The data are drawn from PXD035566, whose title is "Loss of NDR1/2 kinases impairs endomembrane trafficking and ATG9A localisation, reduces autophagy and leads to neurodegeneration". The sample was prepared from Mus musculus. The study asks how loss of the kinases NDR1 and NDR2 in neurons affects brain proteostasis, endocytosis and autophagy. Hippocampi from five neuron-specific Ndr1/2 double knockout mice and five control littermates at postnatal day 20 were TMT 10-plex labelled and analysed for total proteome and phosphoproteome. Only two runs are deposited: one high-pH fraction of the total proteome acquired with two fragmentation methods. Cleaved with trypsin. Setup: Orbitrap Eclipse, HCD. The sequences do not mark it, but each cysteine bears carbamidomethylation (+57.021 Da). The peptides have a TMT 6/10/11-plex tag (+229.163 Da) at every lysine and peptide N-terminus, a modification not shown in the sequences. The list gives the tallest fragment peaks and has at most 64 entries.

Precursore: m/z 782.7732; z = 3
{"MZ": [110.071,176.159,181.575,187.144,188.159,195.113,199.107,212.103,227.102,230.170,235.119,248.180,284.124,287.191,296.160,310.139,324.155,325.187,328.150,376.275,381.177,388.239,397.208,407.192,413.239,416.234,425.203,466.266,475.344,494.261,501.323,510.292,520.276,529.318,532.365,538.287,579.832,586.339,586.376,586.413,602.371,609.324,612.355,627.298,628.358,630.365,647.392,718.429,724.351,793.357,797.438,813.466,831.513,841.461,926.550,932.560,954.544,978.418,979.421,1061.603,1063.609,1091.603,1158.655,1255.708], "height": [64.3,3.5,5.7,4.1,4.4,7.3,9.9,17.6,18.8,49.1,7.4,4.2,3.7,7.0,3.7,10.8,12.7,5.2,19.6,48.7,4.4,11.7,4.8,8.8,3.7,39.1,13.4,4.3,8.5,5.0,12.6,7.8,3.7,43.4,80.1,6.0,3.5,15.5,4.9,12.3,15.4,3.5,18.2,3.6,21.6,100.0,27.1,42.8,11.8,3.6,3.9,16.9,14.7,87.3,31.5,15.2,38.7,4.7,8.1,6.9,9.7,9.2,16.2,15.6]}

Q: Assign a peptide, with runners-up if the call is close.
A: GELTPNLHPPETIADGVK - 0.99

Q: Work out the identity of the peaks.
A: {"imm. H": 110.07, "internal-PP": 195.11, "internal-TP": 199.11, "internal-PN": 212.10, "internal-PE": 227.10, "tag ion": 230.17, "internal-HP": 235.12, "b1": 287.19, "internal-PET-H2O": 310.14, "internal-PPE": 324.16, "internal-PNL": 325.19, "internal-PET": 328.15, "y1": 376.28, "a2": 388.24, "b2": 416.23, "internal-PPET": 425.20, "y2": 475.34, "a3": 501.32, "b3": 529.32, "y3": 532.37, "internal-PPETI": 538.29, "y9²⁺": 579.83, "a4": 602.37, "internal-PPETIA": 609.32, "b4-H2O": 612.36, "internal-PETIAD": 627.30, "y10²⁺": 628.36, "b4": 630.37, "y4": 647.39, "y5": 718.43, "a6": 813.47, "y6": 831.51, "b6": 841.46, "a7": 926.55, "y7": 932.56, "b7": 954.54, "y8": 1061.60, "a8": 1063.61, "b8": 1091.60, "y9": 1158.66, "y10": 1255.71}

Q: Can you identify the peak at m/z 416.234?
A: That's b2 at m/z 416.234, in other words the first 2 residues (GE), charge 1+.

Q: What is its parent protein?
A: Serine racemase (Srr, Q9QZX7), residues 224 to 241.

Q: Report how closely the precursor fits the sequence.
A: The calculated m/z equals 782.7738; accordingly, the error equals -0.8 ppm.

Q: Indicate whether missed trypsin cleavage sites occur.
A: None were missed.